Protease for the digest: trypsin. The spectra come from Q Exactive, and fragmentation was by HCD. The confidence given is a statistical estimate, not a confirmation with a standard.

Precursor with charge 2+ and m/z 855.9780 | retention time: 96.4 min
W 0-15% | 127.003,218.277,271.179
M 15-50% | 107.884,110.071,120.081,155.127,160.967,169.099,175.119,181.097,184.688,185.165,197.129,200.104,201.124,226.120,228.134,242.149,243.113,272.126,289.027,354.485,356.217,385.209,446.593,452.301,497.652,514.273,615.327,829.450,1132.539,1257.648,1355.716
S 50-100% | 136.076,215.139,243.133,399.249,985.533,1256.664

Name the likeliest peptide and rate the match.
EILVGDVGVTITDPFK[Label:13C(6)15N(2)] [secure, 99%]

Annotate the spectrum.
immonium F at 120.081; y1 at 155.127; int(VT) at 201.124; a2 at 215.139; b2 at 243.133; b3 at 356.217; int(LVGD) at 385.209; y3 at 399.249; y4 at 514.273; y5 at 615.327; y7 at 829.450; y9 at 985.533; y12 at 1256.664; y13 at 1355.716

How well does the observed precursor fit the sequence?
The calculated m/z equals 855.9738; accordingly, the error equals +4.9 ppm.